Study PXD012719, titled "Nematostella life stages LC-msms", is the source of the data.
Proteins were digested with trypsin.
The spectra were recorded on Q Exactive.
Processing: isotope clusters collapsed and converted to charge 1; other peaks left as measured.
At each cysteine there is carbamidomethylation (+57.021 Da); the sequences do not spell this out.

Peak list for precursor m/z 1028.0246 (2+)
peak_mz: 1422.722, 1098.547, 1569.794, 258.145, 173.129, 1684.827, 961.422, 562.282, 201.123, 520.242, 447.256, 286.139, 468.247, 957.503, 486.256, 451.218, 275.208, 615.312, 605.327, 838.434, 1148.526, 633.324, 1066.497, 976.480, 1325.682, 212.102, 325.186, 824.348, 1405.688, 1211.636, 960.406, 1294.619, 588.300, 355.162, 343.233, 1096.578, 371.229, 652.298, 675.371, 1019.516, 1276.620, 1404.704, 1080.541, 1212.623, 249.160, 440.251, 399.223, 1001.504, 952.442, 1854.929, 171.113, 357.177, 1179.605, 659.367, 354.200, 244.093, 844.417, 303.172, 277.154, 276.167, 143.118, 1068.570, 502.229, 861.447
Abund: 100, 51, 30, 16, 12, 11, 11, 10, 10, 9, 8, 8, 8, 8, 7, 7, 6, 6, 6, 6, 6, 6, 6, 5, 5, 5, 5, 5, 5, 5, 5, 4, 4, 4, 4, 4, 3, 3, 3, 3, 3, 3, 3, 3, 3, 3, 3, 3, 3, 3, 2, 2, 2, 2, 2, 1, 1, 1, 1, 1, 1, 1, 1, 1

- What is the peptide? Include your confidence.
  #1 SLGLDFPNLPYYIDGDKK: 99%

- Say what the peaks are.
  143.118 int(LG-CO), 171.113 int(LG), 173.129 a2, 201.123 b2, 212.102 int(PN), 249.160 int(YI-CO), 258.145 b3, 275.208 y2, 277.154 int(YI), 286.139 int(GLD), 325.186 int(PNL), 343.233 a4, 371.229 b4, 399.223 int(LGLD), 447.256 y4, 468.247 b5-H2O, 486.256 b5, 562.282 y5, 605.327 a6, 615.312 b6-H2O, 633.324 b6, 652.298 int(PYYID), 675.371 y6, 838.434 y7, 844.417 b8, 957.503 b9, 1019.516 precursor-NH3++, 1080.541 y9-H2O, 1098.547 y9, 1211.636 y10, 1325.682 y11, 1404.704 y12-H2O, 1405.688 y12-NH3, 1422.722 y12, 1569.794 y13, 1684.827 y14, 1854.929 y16

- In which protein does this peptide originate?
  glutathione transferase (NEMVEDRAFT_v1g184426, A7S183), residues 47 to 64.

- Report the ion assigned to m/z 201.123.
  m/z 201.123 = b2; the first 2 residues (SL), charge 1+.